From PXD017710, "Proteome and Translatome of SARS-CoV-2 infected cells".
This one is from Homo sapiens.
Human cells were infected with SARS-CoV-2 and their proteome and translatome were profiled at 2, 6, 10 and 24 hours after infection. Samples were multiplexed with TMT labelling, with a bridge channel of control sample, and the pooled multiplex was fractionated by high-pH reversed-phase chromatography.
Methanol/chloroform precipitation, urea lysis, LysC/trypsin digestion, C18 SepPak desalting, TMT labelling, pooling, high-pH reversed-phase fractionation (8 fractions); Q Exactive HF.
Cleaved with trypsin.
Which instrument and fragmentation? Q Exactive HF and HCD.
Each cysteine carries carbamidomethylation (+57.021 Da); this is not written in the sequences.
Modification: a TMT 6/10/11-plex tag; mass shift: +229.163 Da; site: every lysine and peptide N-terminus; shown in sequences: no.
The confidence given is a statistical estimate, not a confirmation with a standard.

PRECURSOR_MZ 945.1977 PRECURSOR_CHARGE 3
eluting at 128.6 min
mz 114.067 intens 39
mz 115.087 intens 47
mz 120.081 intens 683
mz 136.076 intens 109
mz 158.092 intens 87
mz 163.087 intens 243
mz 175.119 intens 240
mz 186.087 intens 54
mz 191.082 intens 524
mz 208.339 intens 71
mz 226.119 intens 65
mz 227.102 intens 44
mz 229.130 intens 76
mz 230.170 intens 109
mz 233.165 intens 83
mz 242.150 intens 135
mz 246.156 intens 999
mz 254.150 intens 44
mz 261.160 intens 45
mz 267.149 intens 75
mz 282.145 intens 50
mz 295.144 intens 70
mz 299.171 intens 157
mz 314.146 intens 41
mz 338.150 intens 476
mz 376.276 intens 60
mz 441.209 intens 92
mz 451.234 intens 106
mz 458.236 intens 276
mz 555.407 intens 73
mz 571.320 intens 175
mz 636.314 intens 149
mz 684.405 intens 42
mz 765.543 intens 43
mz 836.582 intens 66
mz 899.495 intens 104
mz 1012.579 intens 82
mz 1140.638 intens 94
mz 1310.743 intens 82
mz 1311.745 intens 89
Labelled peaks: 175.119 -> y1, 246.156 -> y2, 636.314 -> y6, 555.407 -> b3, 765.543 -> b5, 836.582 -> b6, 158.092 -> y1-NH3, 229.130 -> y2-NH3, 227.102 -> internal-PE, 120.081 -> F immonium, 136.076 -> Y immonium, 230.170 -> cleaved tag
Likeliest peptide: LVLPIAYEFNPELVLVSAGFDAAR
How sure: 90%
Theoretical neutral mass: 2832.5629 Da
Precursor error: +3.0 ppm
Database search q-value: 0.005
Protein match: Protein deacetylase HDAC6 (HDAC6, Q9UBN7)
Organism: Homo sapiens
Precursor neutral mass: 2832.571 Da
Residues the ladder does not order: L1-L3, P4-I5, Y7-A18, G19-A22